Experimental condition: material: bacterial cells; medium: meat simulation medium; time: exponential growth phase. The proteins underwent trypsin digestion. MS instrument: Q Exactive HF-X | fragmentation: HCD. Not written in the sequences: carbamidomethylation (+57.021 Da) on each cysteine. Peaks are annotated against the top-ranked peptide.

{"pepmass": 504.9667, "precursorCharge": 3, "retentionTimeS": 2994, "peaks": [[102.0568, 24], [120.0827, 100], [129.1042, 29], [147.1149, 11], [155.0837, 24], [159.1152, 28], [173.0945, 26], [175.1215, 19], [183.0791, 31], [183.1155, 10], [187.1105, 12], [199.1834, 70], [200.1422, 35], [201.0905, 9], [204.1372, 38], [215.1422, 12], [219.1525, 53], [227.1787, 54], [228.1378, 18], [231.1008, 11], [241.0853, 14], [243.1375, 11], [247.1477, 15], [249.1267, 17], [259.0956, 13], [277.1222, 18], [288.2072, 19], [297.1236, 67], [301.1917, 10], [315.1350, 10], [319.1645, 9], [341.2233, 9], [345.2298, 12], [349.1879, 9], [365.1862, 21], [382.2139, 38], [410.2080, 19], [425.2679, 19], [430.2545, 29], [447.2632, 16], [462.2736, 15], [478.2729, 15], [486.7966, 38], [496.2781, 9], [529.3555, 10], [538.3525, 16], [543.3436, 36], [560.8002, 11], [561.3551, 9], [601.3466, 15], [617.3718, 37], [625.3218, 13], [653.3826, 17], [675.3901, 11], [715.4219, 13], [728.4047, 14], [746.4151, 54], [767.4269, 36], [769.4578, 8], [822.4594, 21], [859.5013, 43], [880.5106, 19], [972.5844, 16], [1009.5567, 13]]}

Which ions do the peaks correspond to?
ion	m/z
y1 +K	147.11
y2 +G	204.14
y3 +D	319.16
y4 +K	447.26
y6 +GI	617.37
y7 +E	746.42
y8 +I	859.50
y8(2+)	430.25
y9 +L	972.58
y9(2+)	486.80
y10(2+) +L	543.34
b2 +EA	201.09
b3 +N	315.14
y1-H2O	129.10
y2-NH3	187.11
y7-H2O	728.40
b2-H2O	183.08
b3-H2O	297.12
b4-H2O	410.21
a1	102.06
a2	173.09
int(NIL)	341.22

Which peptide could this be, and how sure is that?
- EANILLIEGIKDGK, almost certain, 99%
Likely interfering peptide: VFEEELNDLHLR [z=3] - y1 175.12, b2 247.15, y2 288.21, y3 425.27, y4 538.35, y5 653.38, y6 767.43, y7 880.51, y8 1009.56